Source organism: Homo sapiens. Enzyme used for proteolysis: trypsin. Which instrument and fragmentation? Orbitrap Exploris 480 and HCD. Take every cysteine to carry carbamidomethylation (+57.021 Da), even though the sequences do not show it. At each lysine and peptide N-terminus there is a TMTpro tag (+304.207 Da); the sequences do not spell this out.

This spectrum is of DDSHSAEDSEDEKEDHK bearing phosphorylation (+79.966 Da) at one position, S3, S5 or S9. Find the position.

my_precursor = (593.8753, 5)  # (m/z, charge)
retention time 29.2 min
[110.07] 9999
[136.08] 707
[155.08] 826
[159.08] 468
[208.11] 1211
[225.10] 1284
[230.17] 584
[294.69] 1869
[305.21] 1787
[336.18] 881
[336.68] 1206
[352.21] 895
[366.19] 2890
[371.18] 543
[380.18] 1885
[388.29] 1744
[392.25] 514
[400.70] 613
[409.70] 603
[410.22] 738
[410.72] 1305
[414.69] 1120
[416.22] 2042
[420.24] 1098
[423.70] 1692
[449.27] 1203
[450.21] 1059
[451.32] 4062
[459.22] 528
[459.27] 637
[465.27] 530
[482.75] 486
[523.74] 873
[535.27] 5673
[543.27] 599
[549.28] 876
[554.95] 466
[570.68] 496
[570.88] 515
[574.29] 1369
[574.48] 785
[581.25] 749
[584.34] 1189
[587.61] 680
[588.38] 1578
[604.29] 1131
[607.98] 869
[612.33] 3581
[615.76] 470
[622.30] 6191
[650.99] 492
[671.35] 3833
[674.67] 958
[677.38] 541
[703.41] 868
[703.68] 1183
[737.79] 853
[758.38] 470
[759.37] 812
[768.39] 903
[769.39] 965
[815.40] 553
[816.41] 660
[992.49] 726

It is on S9, making the peptide DDSHSAEDS[Phospho]EDEKEDHK. When tested against b5++ at 423.70, b7++ at 523.74 and b8++ at 581.25, the placement at S9 holds and the placement at S5 does not. Looking at b4++ at 380.18, b5++ at 423.70 and b3 at 622.30, the match is with S9, not with S3.

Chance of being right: 0.95
Matched peaks: imm. H at 110.07; b3 at 622.30; b2 at 535.27; y1 at 451.32; b4++ at 380.18; y2++ at 294.69; tag ion at 305.21; b5++ at 423.70; y2 at 588.38; internal-SH at 225.10; b3-H2O at 604.29; b5-H2O++ at 414.69; b1 at 420.24; b6-H2O++ at 450.21; y3++ at 352.21; b7++ at 523.74; y3 at 703.41; b11-H3PO4++ at 737.79; b4 at 759.37; b8++ at 581.25; b4-H2O++ at 371.18; internal-DEK at 677.38; y6+++ at 465.27; b6++ at 459.22; a1 at 392.25; b9-H3PO4++ at 615.76; internal-SA at 159.08